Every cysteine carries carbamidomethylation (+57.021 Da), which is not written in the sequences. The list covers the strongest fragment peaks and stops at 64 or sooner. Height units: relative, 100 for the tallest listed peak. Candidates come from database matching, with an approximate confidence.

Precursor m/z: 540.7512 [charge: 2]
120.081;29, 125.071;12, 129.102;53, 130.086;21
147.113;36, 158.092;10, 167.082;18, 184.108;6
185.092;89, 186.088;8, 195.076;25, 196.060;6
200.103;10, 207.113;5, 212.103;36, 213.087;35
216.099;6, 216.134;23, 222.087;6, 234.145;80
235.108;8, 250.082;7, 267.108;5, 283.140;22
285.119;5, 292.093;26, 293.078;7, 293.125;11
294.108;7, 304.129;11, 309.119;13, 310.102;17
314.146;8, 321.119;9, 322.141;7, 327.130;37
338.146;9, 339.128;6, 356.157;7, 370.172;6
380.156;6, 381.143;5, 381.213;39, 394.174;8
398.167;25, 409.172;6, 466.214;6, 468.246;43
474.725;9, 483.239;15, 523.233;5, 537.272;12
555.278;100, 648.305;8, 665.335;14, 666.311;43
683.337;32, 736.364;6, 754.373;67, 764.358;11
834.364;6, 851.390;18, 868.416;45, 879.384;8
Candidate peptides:
  DPNAQSSFSK [99%]
Modified residues: none | Explained intensity: 84% | Precursor neutral mass: 1079.488 Da | Order taken from the database: none
Fragment assignments:
* 147.113 = y1+
* 234.145 = y2+
* 381.213 = y3+
* 468.246 = y4+
* 555.278 = y5+
* 683.337 = y6+
* 754.373 = y7+
* 868.416 = y8+
* 483.239 = y9++
* 213.087 = b2+
* 327.130 = b3+
* 398.167 = b4+
* 129.102 = y1-H2O+
* 130.086 = y1-NH3+
* 216.134 = y2-H2O+
* 537.272 = y5-H2O+
* 666.311 = y6-NH3+
* 736.364 = y7-H2O+
* 851.390 = y8-NH3+
* 474.725 = y9-NH3++
* 195.076 = b2-H2O+
* 309.119 = b3-H2O+
* 310.102 = b3-NH3+
* 380.156 = b4-H2O+
* 381.143 = b4-NH3+
* 185.092 = a2+
* 370.172 = a4+
* 158.092 = internal NA-CO
* 184.108 = internal PN-CO
* 186.088 = internal NA
* 200.103 = internal AQ
* 207.113 = internal SF-CO
* 212.103 = internal PN
* 216.099 = internal QS
* 235.108 = internal SF
* 283.140 = internal PNA
* 304.129 = internal SSF-H2O
* 314.146 = internal NAQ
* 322.141 = internal SSF
* 409.172 = internal SSFS
* 120.081 = imm F

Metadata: Conditions of this sample: run type: standard. Fragmented by HCD. No biological sample was used; the peptides were synthesised.